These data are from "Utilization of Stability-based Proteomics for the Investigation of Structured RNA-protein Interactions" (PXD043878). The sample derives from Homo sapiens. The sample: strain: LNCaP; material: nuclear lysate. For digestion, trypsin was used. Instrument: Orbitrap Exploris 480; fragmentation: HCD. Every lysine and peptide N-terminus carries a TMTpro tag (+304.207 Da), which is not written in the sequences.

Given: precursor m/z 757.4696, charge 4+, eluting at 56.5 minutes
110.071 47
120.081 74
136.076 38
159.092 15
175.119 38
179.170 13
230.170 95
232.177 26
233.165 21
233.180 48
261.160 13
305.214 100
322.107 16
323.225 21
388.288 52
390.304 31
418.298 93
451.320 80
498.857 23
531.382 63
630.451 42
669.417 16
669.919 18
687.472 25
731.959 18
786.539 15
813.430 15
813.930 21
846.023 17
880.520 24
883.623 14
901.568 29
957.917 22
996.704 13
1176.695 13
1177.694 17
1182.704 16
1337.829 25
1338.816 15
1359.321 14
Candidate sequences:
1. LLVGVDEKLNPEDIKK [high]
Theoretical neutral mass: 3025.8533 Da
Precursor error: -1.3 ppm
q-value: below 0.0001
Protein match: ATP-citrate synthase (ACLY, P53396)
Residues: 152-167
Measured neutral mass: 3025.849 Da
Residues the ladder does not order: E7-K8, L9-N10, P11-D13
Annotated peaks:
110.071 47 "unassigned"
120.081 74 "unassigned"
136.076 38 "unassigned"
159.092 15 "unassigned"
175.119 38 "unassigned"
179.170 13 "unassigned"
230.170 95 "unassigned"
232.177 26 "unassigned"
233.165 21 "unassigned"
233.180 48 "unassigned"
261.160 13 "unassigned"
305.214 100 "intact tag"
322.107 16 "unassigned"
323.225 21 "unassigned"
388.288 52 "unassigned"
390.304 31 "a1"
418.298 93 "b1"
451.320 80 "y1"
498.857 23 "y3^2+"
531.382 63 "b2"
630.451 42 "b3"
669.417 16 "y6^2+"
669.919 18 "y6^2+ isotope"
687.472 25 "b4"
731.959 18 "b8^2+"
786.539 15 "b5"
813.430 15 "unassigned"
813.930 21 "unassigned"
846.023 17 "unassigned"
880.520 24 "unassigned"
883.623 14 "y2"
901.568 29 "b6"
957.917 22 "unassigned"
996.704 13 "y3"
1176.695 13 "unassigned"
1177.694 17 "unassigned"
1182.704 16 "unassigned"
1337.829 25 "y6"
1338.816 15 "unassigned"
1359.321 14 "unassigned"